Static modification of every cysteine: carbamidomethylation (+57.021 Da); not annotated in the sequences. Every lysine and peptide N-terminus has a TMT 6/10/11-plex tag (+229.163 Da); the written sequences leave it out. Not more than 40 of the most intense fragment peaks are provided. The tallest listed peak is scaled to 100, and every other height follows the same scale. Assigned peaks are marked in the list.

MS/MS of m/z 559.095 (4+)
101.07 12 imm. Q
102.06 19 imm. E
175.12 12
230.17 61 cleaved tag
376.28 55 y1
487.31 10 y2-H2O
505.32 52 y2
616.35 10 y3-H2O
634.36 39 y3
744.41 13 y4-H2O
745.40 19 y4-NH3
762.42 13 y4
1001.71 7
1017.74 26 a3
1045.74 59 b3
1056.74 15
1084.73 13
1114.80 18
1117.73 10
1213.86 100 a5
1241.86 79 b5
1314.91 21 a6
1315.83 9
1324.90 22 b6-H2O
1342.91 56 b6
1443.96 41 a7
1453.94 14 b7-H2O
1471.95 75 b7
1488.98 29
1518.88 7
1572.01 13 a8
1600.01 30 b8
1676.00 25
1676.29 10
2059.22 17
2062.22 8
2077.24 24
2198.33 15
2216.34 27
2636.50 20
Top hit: KKTPVTEQEEK - 0.99
Calculated monoisotopic mass: 2232.3501 Da
Explained intensity: 76%
Cleavages seen: 7 of 10
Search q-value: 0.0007
Precursor neutral mass: 2232.351 Da
Order not fixed by the main ion series: K1-T3, P4-V5

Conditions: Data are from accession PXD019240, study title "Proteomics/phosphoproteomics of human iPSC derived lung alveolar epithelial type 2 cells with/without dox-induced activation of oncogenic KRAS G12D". Organism of origin: Homo sapiens. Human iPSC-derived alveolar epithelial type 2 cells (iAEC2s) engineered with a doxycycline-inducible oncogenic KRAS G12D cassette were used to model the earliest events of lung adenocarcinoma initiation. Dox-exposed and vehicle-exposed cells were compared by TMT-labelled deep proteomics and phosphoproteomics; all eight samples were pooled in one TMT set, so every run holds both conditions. Experimental condition: strain: iPSC line with NKX2-1 GFP and SFTPC tdTomato reporters; material: iPSC-derived alveolar epithelial type 2 cells; genotype: doxycycline-inducible KRAS G12D in AAVS1; extract: whole proteome; tmt mix: doxycycline vs vehicle. The protease here was trypsin. For these measurements the instrument was Q Exactive HF-X. Fragment peaks have been charge-reduced to 1+ wherever their charge could be determined.